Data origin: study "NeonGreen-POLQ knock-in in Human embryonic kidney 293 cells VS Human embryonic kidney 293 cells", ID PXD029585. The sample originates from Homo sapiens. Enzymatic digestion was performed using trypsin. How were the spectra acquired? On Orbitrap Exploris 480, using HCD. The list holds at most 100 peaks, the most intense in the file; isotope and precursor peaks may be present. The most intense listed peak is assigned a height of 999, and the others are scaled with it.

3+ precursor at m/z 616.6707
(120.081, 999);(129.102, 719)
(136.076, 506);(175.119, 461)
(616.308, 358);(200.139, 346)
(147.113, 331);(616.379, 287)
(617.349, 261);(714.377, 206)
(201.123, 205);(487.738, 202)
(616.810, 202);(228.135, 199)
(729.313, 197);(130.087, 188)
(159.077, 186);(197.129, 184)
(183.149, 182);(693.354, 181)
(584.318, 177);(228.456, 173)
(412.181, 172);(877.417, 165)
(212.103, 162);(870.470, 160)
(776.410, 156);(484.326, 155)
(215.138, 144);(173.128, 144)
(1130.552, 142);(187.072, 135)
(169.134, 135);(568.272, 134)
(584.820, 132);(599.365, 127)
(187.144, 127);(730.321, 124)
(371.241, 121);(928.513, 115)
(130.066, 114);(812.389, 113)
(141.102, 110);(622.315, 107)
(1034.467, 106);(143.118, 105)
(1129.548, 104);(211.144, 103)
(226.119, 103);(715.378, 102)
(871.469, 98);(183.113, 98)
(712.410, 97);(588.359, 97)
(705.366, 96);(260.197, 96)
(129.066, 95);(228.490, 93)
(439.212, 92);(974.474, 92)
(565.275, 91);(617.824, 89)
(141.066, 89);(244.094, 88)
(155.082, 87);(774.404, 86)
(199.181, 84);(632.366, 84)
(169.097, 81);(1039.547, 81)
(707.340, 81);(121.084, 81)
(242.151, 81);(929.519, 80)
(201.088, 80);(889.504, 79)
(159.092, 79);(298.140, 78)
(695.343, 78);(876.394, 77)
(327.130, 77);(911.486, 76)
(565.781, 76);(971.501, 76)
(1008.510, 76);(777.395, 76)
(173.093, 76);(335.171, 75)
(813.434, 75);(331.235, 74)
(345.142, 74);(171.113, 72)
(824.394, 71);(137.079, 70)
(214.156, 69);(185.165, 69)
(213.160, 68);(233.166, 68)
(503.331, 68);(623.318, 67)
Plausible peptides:
1. NPAEPIAVQNNQQLALK: 0.90
PTMs: none
Error: +0.1 ppm
Cleavages seen: 8 of 16
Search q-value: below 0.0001
Source protein: Integrator complex subunit 7 (INTS7, Q9NVH2)
Protein positions: 814-830
Species: Homo sapiens
Observed mass: 1846.990 Da
Residues whose order the peaks leave open: N1-P2, A3-E4, P5-I6, V8-Q9, N10-L14
Assignments: 129.102 is y1-H2O | 147.113 is y1 | 130.087 is y1-NH3 | 693.354 is b7 | 412.181 is b4 | 212.103 is b2 | 1130.552 is b11-H2O | 928.513 is y8 | 622.315 is b6 | 260.197 is y2 | 774.404 is b8-H2O | 1039.547 is y9-NH3 | 929.519 is y8 isotope | 911.486 is y8-NH3 | 331.235 is y3 | 623.318 is b6 isotope